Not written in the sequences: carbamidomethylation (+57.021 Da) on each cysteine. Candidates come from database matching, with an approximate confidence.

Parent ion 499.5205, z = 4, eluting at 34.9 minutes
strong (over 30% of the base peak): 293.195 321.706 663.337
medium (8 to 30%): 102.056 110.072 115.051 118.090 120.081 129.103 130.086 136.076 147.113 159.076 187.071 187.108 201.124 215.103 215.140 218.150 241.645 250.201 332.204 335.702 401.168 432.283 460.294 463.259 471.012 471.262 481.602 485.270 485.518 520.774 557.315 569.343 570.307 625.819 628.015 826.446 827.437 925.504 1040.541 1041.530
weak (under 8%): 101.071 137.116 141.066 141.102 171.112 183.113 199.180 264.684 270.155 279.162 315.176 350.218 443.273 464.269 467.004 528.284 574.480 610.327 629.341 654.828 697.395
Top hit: RRASKAGEVDVEQHTLAK
Probability: 0.90
PTMs: none | Formula: C83H143N29O28 | Error: -6.4 ppm | Explained intensity: 37% | Protein: G2/mitotic-specific cyclin-B2 (CCNB2, O95067) | Location: 271-288 | Taxon: Homo sapiens
Ions assigned: imm. Q (101.071), imm. E (102.056), imm. H (110.072), y1-18 (129.103), y1-17 (130.086), y1 (147.113), y2-17 (201.124), y2 (218.150), int(RAS) (315.176), int(GEVD) (401.168), y4 (432.283), int(RASK) (443.273), y8^2 (463.259), y9^2 (520.774), y5 (569.343), y10^2 (570.307), y11-18^2 (625.819), y12-17^2 (654.828), y12^2 (663.337), y6 (697.395), y7 (826.446), y8 (925.504), y9 (1040.541)

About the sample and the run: Biological source: Homo sapiens. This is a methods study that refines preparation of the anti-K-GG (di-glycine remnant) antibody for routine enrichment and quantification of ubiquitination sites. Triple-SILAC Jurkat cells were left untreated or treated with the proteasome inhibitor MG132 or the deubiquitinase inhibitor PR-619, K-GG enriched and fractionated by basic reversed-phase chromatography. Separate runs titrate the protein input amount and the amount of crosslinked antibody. Sample conditions: strain: Jurkat; extract: K-GG peptide immunoprecipitation; method: SILAC triple labelling (light/medium/heavy), basic reversed-phase fractionation; fraction: basic reversed-phase fraction 5. These are HCD spectra.